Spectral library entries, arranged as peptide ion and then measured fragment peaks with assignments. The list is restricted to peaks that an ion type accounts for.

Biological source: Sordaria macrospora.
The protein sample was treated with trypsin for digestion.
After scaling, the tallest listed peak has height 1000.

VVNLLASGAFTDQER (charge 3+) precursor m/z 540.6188
1194.57,87 = y11
1176.57,46 = y11-H2O
1081.49,185 = y10
1063.48,135 = y10-H2O
1010.45,194 = y9
992.44,104 = y9-H2O
923.42,155 = y8
905.41,67 = y8-H2O
866.40,101 = y7
848.39,28 = y7-H2O
825.48,35 = b9
795.36,738 = y6
778.34,40 = y6-NH3
777.35,101 = y6-H2O
754.44,39 = b8
737.41,19 = b8-NH3
736.43,52 = b8-H2O
648.29,1000 = y5
631.27,30 = y5-NH3
630.28,49 = y5-H2O
593.36,15 = b6-NH3
547.25,565 = y4
530.22,37 = y4-NH3
522.33,25 = b5-NH3
440.29,63 = internal VNLL
432.22,432 = y3
426.27,131 = b4
415.19,69 = y3-NH3
414.21,15 = y3-H2O
412.26,43 = internal NLLA
398.28,41 = a4
389.18,34 = y6-H2O^2
341.22,181 = internal NLL
327.20,91 = internal VNL
313.19,228 = b3
304.16,50 = y2
287.14,50 = y2-NH3
249.12,53 = internal FT
228.13,153 = internal NL
227.18,34 = internal LL
221.13,65 = internal FT-CO
219.11,15 = internal AF
217.08,31 = internal TD
216.10,48 = internal ASG
214.12,80 = internal VN
199.18,38 = internal LL-CO
199.14,175 = b2
198.09,37 = internal ASG-H2O
191.12,33 = internal AF-CO
185.13,30 = internal LA
175.12,193 = y1
171.15,394 = a2
159.08,14 = internal AS
157.13,38 = internal LA-CO
145.06,34 = internal SG
141.07,15 = internal AS-H2O
120.08,901 = imm(F)
Confidence in the match: 99%